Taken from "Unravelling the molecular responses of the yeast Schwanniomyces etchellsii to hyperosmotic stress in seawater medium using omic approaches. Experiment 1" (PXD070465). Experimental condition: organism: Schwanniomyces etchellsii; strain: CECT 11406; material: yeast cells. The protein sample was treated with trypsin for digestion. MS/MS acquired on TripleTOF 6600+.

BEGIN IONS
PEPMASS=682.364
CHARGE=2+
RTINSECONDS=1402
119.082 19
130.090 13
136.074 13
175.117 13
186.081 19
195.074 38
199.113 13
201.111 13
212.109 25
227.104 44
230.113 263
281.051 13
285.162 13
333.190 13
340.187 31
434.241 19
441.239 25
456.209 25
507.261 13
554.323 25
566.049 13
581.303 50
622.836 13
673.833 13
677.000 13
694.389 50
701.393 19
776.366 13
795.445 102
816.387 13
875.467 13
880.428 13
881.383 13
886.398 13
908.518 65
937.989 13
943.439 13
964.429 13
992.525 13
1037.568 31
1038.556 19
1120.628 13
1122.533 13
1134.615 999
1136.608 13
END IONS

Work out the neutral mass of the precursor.
Applying (m/z − 1.00728) × 2 yields 1362.713 Da.

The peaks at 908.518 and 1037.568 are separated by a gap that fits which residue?
The two peaks differ by 129.050; this matches glutamate (E), residue mass 129.043.

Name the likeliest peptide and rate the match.
#1 TQPEITIFTASR [99%]

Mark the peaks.
175.12 [y1+], 227.10 [internal PE], 230.11 [b2+], 333.19 [y3+], 340.19 [internal PEI], 434.24 [y4+], 456.21 [b4+], 554.32 [internal PEITI], 581.30 [y5+], 622.84 [y11-H2O++], 694.39 [y6+], 795.45 [y7+], 908.52 [y8+], 1037.57 [y9+], 1134.62 [y10+]

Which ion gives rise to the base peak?
m/z 1134.615 corresponds to y10+, i.e. the last 10 residues (PEITIFTASR), charge 1+.

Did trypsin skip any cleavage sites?
Missed sites: 0.